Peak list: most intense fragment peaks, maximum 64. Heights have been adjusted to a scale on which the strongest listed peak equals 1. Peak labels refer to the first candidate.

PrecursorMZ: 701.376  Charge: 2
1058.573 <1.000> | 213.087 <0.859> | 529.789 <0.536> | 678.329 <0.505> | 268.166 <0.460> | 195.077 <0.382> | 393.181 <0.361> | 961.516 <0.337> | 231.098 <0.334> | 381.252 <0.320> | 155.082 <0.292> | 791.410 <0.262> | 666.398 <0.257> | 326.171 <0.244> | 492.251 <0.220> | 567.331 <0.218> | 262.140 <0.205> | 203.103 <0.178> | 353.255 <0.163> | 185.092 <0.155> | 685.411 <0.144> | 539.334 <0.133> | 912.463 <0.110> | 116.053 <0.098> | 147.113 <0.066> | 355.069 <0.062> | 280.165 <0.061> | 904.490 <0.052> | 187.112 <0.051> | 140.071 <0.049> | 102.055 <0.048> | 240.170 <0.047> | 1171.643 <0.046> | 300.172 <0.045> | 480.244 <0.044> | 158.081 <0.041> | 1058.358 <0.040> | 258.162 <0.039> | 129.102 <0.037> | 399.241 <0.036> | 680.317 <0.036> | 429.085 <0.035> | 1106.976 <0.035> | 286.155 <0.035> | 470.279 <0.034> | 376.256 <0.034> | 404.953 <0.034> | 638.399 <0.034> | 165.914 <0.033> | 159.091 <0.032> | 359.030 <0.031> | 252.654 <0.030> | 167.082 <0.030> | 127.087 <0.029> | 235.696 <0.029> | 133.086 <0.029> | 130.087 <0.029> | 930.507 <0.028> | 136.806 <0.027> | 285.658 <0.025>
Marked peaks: {"147.113": "y1+ +K", "262.140": "y2+ +D", "393.181": "y3+ +M", "492.251": "y4+ +V", "678.329": "y5+ +W", "791.410": "y6+ +I", "904.490": "y7+ +L", "961.516": "y8+ +G", "1058.573": "y9+ +P", "529.789": "y9++", "1171.643": "y10+ +L", "231.098": "b2+ +ET", "129.102": "y1-H2O+", "130.087": "y1-NH3+", "213.087": "b2-H2O+", "326.171": "b3-H2O+", "480.244": "b5-H2O+", "102.055": "a1+", "203.103": "a2+", "127.087": "internal-PG-CO", "155.082": "internal-PG", "258.162": "internal-WV-CO", "268.166": "internal-LPG", "286.155": "internal-WV", "300.172": "internal-IW", "381.252": "internal-LPGL", "399.241": "internal-IWV", "470.279": "internal-GLIW", "567.331": "internal-PGLIW", "666.398": "internal-PGLIWV", "159.091": "immonium W"}
Putative peptide: ETLPGLIWVMDK - confident, 99%
Molecular formula: C65H104N14O18S; Theoretical neutral mass: 1400.7374 Da; Explained intensity: 78%; Bond coverage: 10 of 11; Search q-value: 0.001; Protein match: Uncharacterized protein (Q70K07); Location: 43-54; Taxon: Bacillus amyloliquefaciens; Neutral mass: 1400.737 Da; Specificity: one end was not made by the enzyme; Order not fixed by the main ion series: E1-T2

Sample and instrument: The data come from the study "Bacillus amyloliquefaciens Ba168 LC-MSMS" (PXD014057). Species: Bacillus amyloliquefaciens. Recorded for this sample: strain: Ba168 (CGMCC 6462); material: culture supernatant proteins; medium: inorganic nitrogen medium (glucose, ammonium sulfate); time: 72 h; extract: ammonium sulfate precipitate, tryptic digest. enzyme=trypsin. Acquisition was done on Q Exactive.